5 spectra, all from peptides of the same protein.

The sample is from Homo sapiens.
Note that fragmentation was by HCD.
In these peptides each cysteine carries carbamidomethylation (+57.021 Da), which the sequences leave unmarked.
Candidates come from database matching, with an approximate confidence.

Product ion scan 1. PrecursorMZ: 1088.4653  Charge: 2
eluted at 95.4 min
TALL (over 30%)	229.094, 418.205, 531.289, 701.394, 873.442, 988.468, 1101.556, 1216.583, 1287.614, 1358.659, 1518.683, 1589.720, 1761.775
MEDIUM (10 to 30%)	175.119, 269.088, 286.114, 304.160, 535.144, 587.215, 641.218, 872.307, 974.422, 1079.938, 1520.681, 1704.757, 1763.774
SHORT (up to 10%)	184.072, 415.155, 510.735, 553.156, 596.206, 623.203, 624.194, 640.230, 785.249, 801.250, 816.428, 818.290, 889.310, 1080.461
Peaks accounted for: y1 at 175.119 | b2 at 229.094 | b3-NH3 at 269.088 | b3 at 286.114 | y2 at 304.160 | b4 at 415.155 | y3 at 418.205 | y4 at 531.289 | b7-H2O at 640.230 | b7-NH3 at 641.218 | y6 at 701.394 | b8-NH3 at 801.250 | y7 at 816.428 | y8 at 873.442 | b9 at 889.310 | y19²⁺ at 974.422 | y9 at 988.468 | prec-NH3²⁺ at 1079.938 | y10 at 1101.556 | y11 at 1216.583 | y12 at 1287.614 | y13 at 1358.659 | y14 at 1518.683 | y15 at 1589.720 | y16 at 1704.757 | y17 at 1761.775
Top candidate: NNGEGDACAADIDGDGILNER
Estimated confidence: 0.99

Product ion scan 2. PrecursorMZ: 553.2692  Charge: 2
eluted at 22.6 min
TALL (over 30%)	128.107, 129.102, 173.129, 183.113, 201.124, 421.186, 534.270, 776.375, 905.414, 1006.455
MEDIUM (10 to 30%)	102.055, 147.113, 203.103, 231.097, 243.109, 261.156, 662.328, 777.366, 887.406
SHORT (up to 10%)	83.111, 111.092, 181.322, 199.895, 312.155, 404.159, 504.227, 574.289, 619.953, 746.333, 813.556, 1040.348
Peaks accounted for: E immonium at 102.055 | y1-H2O at 129.102 | y1 at 147.113 | a2 at 173.129 | b2-H2O at 183.113 | b2 at 201.124 | int. TE-CO at 203.103 | int. TE at 231.097 | int. NQ at 243.109 | y2 at 261.156 | b3-H2O at 312.155 | y3-NH3 at 404.159 | y3 at 421.186 | y4 at 534.270 | y5 at 662.328 | y6 at 776.375 | y7-H2O at 887.406 | y7 at 905.414 | y8 at 1006.455
Top candidate: VTENQICNK
Estimated confidence: 0.99

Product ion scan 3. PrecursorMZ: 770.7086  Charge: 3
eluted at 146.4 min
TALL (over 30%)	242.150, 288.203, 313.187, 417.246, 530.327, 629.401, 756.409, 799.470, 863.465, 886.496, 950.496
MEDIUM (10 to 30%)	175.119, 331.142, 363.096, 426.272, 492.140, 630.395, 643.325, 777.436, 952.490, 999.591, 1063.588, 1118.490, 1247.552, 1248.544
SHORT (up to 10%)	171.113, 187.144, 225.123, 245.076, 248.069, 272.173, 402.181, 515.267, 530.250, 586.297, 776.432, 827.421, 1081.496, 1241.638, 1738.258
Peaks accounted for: int. GI at 171.113 | y1 at 175.119 | b2-NH3 at 225.123 | b2 at 242.150 | int. DE at 245.076 | int. SC at 248.069 | y2 at 288.203 | b3 at 313.187 | int. ICG at 331.142 | int. SCD at 363.096 | int. AICG at 402.181 | y3 at 417.246 | b4 at 426.272 | int. SCDE at 492.140 | y4 at 530.327 | b5 at 586.297 | y5 at 629.401 | b6 at 643.325 | b7 at 756.409 | y6 at 776.432 | y7-CH4SO at 799.470 | y7 at 863.465 | y8-CH4SO at 886.496 | y8 at 950.496 | y9 at 1063.588 | b10 at 1118.490 | b11 at 1247.552
Top candidate: LQAICGISCDELSSM[+15.9949]VLELR
Estimated confidence: 0.99

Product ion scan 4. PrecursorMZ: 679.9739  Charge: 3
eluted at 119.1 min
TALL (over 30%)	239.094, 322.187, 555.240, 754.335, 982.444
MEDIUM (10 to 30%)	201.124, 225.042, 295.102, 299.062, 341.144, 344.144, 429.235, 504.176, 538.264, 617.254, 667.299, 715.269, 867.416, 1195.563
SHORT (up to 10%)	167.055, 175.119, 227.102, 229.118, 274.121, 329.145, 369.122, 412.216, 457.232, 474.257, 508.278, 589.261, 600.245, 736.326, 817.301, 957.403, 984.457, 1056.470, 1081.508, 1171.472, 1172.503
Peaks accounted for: y1 at 175.119 | a2 at 201.124 | int. PE at 227.102 | b2 at 229.118 | int. IC at 274.121 | y2 at 322.187 | int. NVD at 329.145 | int. PEN at 341.144 | b3 at 344.144 | a4 at 429.235 | b4 at 457.232 | int. DDIC at 504.176 | y4 at 538.264 | int. PENVD at 555.240 | a5 at 589.261 | b5 at 617.254 | y5 at 667.299 | y6-H2O at 736.326 | y6 at 754.335 | y7 at 867.416 | b8 at 957.403 | y8 at 982.444 | b9 at 1056.470 | y9 at 1081.508 | b10 at 1171.472 | y10 at 1195.563
Top candidate: IDDICPENVDISETDFR
Estimated confidence: 0.99

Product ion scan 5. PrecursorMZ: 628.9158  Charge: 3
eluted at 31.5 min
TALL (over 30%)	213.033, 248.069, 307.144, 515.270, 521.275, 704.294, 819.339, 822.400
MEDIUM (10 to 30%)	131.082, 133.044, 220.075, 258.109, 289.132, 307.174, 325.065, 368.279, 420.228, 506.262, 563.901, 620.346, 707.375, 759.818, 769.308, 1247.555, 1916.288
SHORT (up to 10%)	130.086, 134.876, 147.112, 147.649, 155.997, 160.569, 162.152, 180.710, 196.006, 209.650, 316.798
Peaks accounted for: y1-NH3 at 130.086 | C(cam) immonium at 133.044 | y1 at 147.112 | a2 at 220.075 | b2 at 248.069 | y2-H2O at 289.132 | y2 at 307.144 | y3 at 420.228 | y4 at 521.275 | y5 at 620.346 | y11²⁺ at 704.294 | y6 at 707.375 | y12-H2O²⁺ at 759.818 | y13²⁺ at 819.339 | y7 at 822.400 | y10 at 1247.555
Top candidate: SCTECHCQN[+0.9840]SVTICK
Estimated confidence: 0.98

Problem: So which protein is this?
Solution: Thrombospondin-1 (THBS1, P07996).

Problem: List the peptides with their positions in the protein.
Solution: LQAICGISCDELSSMVLELR (266-285), SCTECHCQNSVTICK (335-349), VTENQICNK (535-543), NNGEGDACAADIDGDGILNER (790-810), IDDICPENVDISETDFR (942-958).

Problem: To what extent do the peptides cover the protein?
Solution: 82 out of 1170 residues (7%).